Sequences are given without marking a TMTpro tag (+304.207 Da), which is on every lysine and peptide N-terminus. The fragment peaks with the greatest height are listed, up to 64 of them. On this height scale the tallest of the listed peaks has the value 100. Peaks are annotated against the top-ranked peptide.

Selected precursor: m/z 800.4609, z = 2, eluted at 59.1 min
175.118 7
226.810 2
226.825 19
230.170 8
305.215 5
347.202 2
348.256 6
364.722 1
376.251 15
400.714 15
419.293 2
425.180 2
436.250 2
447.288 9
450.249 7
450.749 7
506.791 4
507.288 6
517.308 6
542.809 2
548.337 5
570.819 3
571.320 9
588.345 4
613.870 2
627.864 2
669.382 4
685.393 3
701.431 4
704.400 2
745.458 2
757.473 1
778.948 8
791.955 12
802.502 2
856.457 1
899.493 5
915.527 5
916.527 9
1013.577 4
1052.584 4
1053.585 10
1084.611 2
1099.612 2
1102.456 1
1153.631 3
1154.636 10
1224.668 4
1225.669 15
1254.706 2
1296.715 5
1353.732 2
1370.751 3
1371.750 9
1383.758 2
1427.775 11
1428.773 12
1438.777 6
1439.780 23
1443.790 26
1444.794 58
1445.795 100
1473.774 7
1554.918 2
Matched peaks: y1 175.118, y3 347.202, y5 517.308, y6 588.345, y7 701.431, y9 915.527, y10 1052.584, y11 1153.631, y12 1224.668, b1 376.251, b2 447.288, b3 548.337, b4 685.393, b6 899.493, b6^2+ 450.249, b7^2+ 506.791, b9^2+ 570.819, y6-NH3 571.320, b12-H2O^2+ 704.400, a1 348.256, a2 419.293, int ATHD 425.180, whole tag 305.215, b6^2+ iso1 450.749
First choice: AATHDVLAGLTAR (confidence 0.99)
Modified residues: only the fixed ones; Molecular formula: C63[13C]7H119N19[15N]2O21; Explained intensity: 23%; Bonds covered: 10 of 12; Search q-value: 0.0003; Neutral mass: 1598.907 Da

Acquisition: Protease for the digest: trypsin. The data come from Orbitrap Fusion Lumos.